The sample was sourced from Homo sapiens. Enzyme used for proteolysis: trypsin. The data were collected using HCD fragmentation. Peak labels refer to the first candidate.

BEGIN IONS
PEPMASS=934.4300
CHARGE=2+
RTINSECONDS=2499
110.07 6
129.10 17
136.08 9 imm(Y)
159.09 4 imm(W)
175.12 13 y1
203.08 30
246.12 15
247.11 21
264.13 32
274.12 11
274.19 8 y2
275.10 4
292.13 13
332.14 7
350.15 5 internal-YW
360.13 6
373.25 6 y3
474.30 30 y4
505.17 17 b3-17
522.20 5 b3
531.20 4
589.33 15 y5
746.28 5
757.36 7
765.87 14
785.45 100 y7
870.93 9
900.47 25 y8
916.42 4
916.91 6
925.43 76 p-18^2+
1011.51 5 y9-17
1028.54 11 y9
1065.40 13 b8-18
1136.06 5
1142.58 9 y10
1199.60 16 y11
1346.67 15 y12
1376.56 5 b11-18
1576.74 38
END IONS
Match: (+43.01)-Q(+0.98)YWFGNQDPVDTVVR (almost certain)
Modifications: carbamylation on the N-terminus and deamidation on Q1
Mass error: -4.4 ppm
Bond coverage: 11 of 14
From protein: Zinc finger FYVE domain-containing protein 1 (ZFYVE1, Q9HBF4)
Taxon: Homo sapiens
Precursor neutral mass: 1866.845 Da